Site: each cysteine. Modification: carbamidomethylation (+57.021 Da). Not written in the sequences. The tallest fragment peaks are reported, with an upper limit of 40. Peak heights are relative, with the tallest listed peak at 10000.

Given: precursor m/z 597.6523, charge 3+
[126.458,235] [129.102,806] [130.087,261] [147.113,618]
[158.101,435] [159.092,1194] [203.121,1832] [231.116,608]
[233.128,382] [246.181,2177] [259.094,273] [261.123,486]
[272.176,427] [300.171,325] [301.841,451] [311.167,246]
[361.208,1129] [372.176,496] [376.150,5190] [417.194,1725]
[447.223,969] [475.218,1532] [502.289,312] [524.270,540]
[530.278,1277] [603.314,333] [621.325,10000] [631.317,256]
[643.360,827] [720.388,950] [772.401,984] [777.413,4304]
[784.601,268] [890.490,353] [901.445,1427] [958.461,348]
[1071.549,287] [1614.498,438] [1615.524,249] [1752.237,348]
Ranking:
* MVWLLEELGVPYDVK, probability 0.99
Modified residues: none; Theoretical neutral mass: 1789.9324 Da; Precursor error: +1.5 ppm; Explained intensity: 90%; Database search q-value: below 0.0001; Protein: Glutathione S-transferase (SMACR_02072, A0A8S8ZVH0); Organism: Sordaria macrospora; Measured neutral mass: 1789.935 Da
Peak annotations:
mz,ion
147.113,y1 +K
246.181,y2 +V
361.208,y3 +D
524.270,y4 +Y
621.325,y5 +P
311.167,y5^2
720.388,y6 +V
777.413,y7 +G
890.490,y8 +L
231.116,b2 +MV
417.194,b3 +W
530.278,b4 +L
643.360,b5 +L
772.401,b6 +E
901.445,b7 +E
1071.549,b9 +LG
129.102,y1-18
130.087,y1-17
603.314,y5-18
203.121,a2
233.128,internal PY-28
261.123,internal PY
272.176,internal WL-28
300.171,internal WL
372.176,internal LEE
376.150,internal PYD
475.218,internal VPYD
159.092,Imm-W

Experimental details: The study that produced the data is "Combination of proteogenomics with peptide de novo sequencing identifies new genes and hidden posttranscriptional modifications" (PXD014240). The origin of the sample is Sordaria macrospora. Conditions of this sample: strain: R19027 (wild type); genotype: wild type; genome: PRJNA391581; material: mycelium; time: 7 days; medium: BMM liquid medium; method: trypsin digestion, pH 8. Digest: trypsin.